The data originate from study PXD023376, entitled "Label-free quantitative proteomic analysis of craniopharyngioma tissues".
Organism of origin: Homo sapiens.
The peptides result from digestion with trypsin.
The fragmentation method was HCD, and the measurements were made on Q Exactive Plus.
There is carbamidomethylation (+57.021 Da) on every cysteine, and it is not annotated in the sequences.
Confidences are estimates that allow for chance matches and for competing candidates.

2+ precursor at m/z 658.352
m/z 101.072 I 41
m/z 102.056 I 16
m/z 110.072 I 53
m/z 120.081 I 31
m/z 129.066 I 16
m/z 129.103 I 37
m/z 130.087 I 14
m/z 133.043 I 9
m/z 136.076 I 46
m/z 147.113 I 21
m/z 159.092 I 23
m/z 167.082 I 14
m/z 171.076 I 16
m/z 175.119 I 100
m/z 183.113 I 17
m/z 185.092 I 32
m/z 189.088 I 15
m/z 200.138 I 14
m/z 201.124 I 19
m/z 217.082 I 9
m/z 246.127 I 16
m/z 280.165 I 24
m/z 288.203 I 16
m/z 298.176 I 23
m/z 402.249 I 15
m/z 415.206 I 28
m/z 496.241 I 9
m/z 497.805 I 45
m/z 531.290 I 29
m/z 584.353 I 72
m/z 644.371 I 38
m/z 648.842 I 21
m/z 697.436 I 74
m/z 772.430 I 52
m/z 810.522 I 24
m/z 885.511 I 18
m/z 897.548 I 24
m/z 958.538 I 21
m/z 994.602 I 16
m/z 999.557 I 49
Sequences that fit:
  TSQNLQLENLR | confident, 99%
Elemental formula: C54H94N18O20
Monoisotopic mass: 1314.6892 Da
Matched intensity: 35%
Cleavages seen: 9 of 10
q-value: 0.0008
Protein match: HLA class II histocompatibility antigen gamma chain (CD74, P04233)
Location: 84-94
Termini: one end was not made by the enzyme
Order taken from the database: T1-S2
Assignments: y1 (175.12), y6 (772.43), y8 (999.56), imm Q (101.07), y5 (644.37), y4 (531.29), y7 (885.51), imm E (102.06), b2-H2O (171.08), y2 (288.20), b2 (189.09), y3 (402.25)